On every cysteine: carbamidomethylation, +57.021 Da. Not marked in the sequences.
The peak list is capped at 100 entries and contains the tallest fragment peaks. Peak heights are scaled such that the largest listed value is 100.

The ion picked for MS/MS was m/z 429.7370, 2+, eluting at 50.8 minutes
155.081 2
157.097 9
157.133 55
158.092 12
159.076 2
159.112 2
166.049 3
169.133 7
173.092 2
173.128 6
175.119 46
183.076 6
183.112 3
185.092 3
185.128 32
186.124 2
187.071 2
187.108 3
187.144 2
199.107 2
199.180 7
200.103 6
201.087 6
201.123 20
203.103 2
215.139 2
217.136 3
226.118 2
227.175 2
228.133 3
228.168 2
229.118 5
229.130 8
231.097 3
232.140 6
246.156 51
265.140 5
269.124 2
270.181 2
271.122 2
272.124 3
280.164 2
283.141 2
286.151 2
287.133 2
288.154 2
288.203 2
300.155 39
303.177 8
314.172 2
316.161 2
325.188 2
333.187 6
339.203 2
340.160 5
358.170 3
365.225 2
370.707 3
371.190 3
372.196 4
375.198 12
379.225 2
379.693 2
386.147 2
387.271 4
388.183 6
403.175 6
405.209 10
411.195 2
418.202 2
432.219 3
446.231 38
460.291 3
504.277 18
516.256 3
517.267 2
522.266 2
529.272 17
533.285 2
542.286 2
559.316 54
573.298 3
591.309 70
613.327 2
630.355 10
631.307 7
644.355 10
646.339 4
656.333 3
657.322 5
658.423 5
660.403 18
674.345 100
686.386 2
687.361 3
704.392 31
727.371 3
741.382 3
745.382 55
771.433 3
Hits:
1. LADLAEAR	confident
Modified residues: none
Elemental formula: C36H63N11O13
Precursor mass error: -1.4 ppm
Matched intensity: 59%
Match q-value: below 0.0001
Protein: Putative NAD(P)H nitroreductase (SPO0935, Q5LUW7)
Protein positions: 65-72
Taxon: Ruegeria pomeroyi
Measured neutral mass: 857.459 Da
Fragment assignments: 175.119 [y1 +R], 246.156 [y2 +A], 375.198 [y3 +E], 446.231 [y4 +A], 559.316 [y5 +L], 280.164 [y5++], 674.345 [y6 +D], 745.382 [y7 +A], 185.128 [b2 +LA], 300.155 [b3 +D], 158.092 [y1-NH3], 229.130 [y2-NH3], 358.170 [y3-NH3], 656.333 [y6-H2O], 657.322 [y6-NH3], 727.371 [y7-H2O], 157.133 [a2], 159.076 [internal AD-CO], 173.092 [internal AE-CO], 183.076 [internal AE-H2O], 187.071 [internal AD], 201.087 [internal AE], 201.123 [internal DL-CO], 229.118 [internal DL], 272.124 [internal AEA], 314.172 [internal LAE], 371.190 [internal ADLA]

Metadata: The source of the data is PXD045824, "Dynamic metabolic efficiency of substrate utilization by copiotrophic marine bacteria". The study's record names Alteromonas macleodii and Ruegeria pomeroyi DSS-3. Sample conditions: strain: DSS-3; material: cells; medium: acetate. Digestion: trypsin. Spectra were acquired on Orbitrap Fusion.